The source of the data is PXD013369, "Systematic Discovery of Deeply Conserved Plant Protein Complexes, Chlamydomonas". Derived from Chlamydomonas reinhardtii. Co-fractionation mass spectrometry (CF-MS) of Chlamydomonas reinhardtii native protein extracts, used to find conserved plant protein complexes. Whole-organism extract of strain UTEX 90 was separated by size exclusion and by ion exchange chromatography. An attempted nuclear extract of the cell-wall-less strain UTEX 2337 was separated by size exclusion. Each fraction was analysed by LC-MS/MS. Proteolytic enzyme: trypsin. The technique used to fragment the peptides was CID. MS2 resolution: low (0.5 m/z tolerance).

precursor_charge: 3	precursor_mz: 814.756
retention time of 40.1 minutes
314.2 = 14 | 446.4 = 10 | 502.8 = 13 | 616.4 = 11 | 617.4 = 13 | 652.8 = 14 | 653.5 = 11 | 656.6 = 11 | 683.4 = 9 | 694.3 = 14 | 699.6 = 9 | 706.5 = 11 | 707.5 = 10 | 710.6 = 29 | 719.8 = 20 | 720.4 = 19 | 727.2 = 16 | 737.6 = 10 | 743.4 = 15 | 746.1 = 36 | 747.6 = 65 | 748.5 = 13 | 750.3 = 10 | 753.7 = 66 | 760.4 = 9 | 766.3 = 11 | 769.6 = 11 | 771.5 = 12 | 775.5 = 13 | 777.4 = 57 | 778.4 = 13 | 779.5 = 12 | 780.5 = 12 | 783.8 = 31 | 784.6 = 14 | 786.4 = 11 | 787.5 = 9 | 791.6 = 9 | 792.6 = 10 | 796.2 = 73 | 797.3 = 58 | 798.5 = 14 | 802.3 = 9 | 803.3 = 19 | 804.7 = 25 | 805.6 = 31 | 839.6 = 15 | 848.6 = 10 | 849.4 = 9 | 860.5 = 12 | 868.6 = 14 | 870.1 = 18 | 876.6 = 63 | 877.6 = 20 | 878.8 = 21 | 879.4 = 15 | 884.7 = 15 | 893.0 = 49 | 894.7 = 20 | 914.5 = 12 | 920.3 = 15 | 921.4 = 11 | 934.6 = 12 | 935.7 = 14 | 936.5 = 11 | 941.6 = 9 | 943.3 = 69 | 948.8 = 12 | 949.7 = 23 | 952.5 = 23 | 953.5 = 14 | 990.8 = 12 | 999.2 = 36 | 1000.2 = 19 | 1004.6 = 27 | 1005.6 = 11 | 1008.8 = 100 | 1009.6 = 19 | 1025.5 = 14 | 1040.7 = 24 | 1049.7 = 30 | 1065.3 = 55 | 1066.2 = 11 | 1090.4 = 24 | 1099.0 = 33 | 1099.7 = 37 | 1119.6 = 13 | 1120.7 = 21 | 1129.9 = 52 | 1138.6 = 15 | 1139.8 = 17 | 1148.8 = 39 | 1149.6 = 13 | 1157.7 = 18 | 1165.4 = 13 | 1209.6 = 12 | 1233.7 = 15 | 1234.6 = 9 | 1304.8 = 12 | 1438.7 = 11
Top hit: LAEIMKEHWANDKEMAVTVVK [0.99]
Mods: none | Molecular formula: C108H176N28O32S2 | Calculated mass: 2441.2447 Da | Explained intensity: 48% | Cleavages seen: 18 of 20 | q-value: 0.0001 | Species: Chlamydomonas reinhardtii | Precursor neutral mass: 2441.246 Da
Fragment ions:
mz,ion
314.2,b3
446.4,y4
616.4,y6
617.4,y11^2
746.1,y13^2
747.6,y7
748.5,y7 isotope
753.7,y19^3
777.4,y20^3
783.8,b13^2
848.6,b14^2
876.6,y8
877.6,y8 isotope
943.3,y16^2
949.7,b16^2
952.5,b8
953.5,b8 isotope
999.2,b17^2
1004.6,y9
1005.6,y9 isotope
1008.8,y17^2
1049.7,b18^2
1065.3,y18^2
1099.0,b19^2
1119.6,y10
1129.9,y19^2
1138.6,b9
1148.8,b20^2
1165.4,y20^2
1209.6,b10
1233.7,y11
1234.6,y11 isotope
1304.8,y12
1438.7,b12